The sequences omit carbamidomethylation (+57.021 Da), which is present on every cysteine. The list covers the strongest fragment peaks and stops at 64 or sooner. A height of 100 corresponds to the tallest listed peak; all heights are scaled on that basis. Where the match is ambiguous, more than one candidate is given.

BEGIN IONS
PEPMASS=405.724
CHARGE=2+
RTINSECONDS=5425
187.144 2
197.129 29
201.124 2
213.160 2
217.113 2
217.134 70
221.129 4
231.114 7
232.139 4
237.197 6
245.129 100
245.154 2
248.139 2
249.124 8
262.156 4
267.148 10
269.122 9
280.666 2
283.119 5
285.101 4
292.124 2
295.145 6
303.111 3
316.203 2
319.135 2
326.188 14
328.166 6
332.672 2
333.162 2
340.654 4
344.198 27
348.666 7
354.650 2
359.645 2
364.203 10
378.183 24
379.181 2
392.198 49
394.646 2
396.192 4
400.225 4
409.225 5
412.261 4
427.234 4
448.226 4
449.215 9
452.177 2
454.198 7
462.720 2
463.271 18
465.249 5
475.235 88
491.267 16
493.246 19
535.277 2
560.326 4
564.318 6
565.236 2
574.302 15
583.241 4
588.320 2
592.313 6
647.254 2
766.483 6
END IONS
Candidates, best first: {"VPFFTIS": "likely, 80%", "anything else": "unlikely, 20%"}
Measured neutral mass: 809.433 Da
Ions assigned: 197.129: b2, 201.124: y2-H2O, 316.203: a3, 326.188: b3-H2O, 344.198: b3, 463.271: a4, 491.267: b4, 564.318: a5, 574.302: b5-H2O, 592.313: b5

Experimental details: Sample conditions: organism: Escherichia coli prey with Bdellovibrio bacteriovorus predator; strain: B. bacteriovorus HD100 Δbd0875 on E. coli S17-1; material: empty bdelloplasts enriched by Percoll gradient; genotype: predator deletion of bd0875 (MIDAS adhesin). Digestion enzyme: trypsin. Spectra were acquired by HCD fragmentation; the instrument was Q Exactive.